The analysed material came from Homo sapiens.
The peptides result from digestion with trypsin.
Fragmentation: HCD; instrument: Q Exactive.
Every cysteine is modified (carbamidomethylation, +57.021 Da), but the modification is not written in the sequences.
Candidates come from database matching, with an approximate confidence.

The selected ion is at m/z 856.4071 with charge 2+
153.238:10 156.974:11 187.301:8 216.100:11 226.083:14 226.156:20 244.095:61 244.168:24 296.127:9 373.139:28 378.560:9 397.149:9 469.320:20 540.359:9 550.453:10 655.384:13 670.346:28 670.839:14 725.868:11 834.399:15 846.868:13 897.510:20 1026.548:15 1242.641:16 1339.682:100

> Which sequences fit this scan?
#1 NEEPSEEEIDAPKPK	0.99

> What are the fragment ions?
y2 = 244.168, y4 = 469.320, y5 = 540.359, y6 = 655.384, y8 = 897.510, y9 = 1026.548, y11 = 1242.641, y12 = 1339.682, y12++ = 670.346, b2 = 244.095, b3 = 373.139, y2-H2O = 226.156, y13-H2O++ = 725.868, b2-H2O = 226.083, a2 = 216.100

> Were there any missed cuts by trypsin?
Count: 0.

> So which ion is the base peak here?
The ion observed at m/z 1339.682 is y12. It represents the last 12 residues (PSEEEIDAPKPK), charge 1+.

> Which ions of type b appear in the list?
b2 and b3.